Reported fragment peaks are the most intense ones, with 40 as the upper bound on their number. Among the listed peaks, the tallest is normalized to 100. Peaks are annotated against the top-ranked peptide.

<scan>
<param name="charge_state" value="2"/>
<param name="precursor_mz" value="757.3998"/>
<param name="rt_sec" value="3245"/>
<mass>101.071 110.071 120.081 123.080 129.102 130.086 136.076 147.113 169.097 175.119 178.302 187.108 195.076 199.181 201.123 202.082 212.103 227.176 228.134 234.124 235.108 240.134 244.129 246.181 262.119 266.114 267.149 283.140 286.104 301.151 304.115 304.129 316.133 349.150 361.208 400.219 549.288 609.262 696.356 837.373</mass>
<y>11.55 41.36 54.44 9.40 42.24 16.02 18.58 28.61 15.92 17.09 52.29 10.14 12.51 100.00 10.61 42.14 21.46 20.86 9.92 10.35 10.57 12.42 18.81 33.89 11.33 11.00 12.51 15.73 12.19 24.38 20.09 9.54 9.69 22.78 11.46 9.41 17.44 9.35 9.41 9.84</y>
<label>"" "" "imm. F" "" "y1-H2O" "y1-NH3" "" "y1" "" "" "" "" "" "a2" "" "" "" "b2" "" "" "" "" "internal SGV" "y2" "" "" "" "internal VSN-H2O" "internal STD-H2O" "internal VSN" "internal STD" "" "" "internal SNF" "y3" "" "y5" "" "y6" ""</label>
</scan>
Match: IISGVSNFFSTDVK
P(correct): 0.90
Runners-up: none found
Formula: C69H108N16O22
Theoretical neutral mass: 1512.7824 Da
Precursor mass error: +1.7 ppm
Share of listed intensity explained: 54%
Bond coverage: 6 of 13
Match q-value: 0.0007
Species: Scylla paramamosain

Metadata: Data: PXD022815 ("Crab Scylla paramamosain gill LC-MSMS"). The sample originates from Scylla paramamosain. The digesting enzyme was trypsin. Setup: Orbitrap Fusion Lumos, HCD.